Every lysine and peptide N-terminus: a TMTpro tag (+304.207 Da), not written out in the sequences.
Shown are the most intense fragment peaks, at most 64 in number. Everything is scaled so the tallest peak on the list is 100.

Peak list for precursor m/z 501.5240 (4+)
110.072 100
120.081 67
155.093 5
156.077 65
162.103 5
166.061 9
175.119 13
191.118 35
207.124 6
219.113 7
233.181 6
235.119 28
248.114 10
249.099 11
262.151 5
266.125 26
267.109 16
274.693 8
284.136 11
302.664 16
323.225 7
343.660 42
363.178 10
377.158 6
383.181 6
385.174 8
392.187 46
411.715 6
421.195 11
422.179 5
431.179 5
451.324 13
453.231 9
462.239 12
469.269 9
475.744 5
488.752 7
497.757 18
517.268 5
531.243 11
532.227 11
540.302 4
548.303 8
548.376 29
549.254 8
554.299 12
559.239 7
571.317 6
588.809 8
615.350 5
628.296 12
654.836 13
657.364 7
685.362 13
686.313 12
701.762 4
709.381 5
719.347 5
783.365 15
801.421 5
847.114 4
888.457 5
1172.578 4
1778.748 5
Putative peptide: NEHHTALSNM[Oxidation]PK
Posterior probability: 99%
PTMs: oxidation on M10
Elemental formula: C73[13C]14H141N21[15N]4O26S
Theoretical neutral mass: 2002.0551 Da
Taxon: Mus musculus
Assignments: 110.07 (immonium H) | 274.69 (y2^2) | 411.72 (b4^2) | 451.32 (y1) | 453.23 (b5-H2O^2) | 462.24 (b5^2) | 488.75 (b6-H2O^2) | 497.76 (b6^2) | 548.30 (b2) | 548.38 (y2) | 554.30 (b7^2) | 588.81 (b8-H2O^2) | 654.84 (b9^2) | 657.36 (a3) | 685.36 (b3) | 719.35 (b10-H2O^2)

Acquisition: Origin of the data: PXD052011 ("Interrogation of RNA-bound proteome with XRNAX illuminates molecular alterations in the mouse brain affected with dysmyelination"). The analysed material came from Mus musculus. Sample details: material: whole brain. Proteolytic enzyme: trypsin. Recorded with HCD fragmentation (instrument: Q Exactive HF-X).